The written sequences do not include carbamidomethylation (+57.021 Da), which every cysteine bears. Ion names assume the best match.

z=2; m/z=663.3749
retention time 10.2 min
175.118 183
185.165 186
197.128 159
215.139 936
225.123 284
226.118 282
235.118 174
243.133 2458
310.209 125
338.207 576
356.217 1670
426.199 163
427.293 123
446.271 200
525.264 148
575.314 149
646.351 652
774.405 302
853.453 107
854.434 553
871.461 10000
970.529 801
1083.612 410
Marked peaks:
| m/z | ion |
|---|---|
| 175.118 | y(1) +R |
| 446.271 | y(4) +VTA |
| 575.314 | y(5) +E |
| 646.351 | y(6) +A |
| 774.405 | y(7) +Q |
| 871.461 | y(8) +P |
| 970.529 | y(9) +V |
| 1083.612 | y(10) +L |
| 243.133 | b(2) +EL |
| 356.217 | b(3) +L |
| 853.453 | y(8)-H2O |
| 854.434 | y(8)-NH3 |
| 225.123 | b(2)-H2O |
| 338.207 | b(3)-H2O |
| 215.139 | a(2) |
| 197.128 | internal VP |
| 226.118 | internal PQ |
| 310.209 | internal LVP |
| 426.199 | internal PQAE |
| 525.264 | internal PQAEV |
Proposed sequence: ELLVPQAEVTAR - 0.99
Mods: none
Formula: C58H100N16O19
Calculated monoisotopic mass: 1324.7351 Da
Precursor mass error: +0.1 ppm
Bonds covered: 8 of 11

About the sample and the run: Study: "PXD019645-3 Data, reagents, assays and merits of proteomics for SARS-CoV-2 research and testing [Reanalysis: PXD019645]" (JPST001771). Sample details: material: cells. Protein cleavage by trypsin. Spectrometer: Orbitrap Fusion Lumos.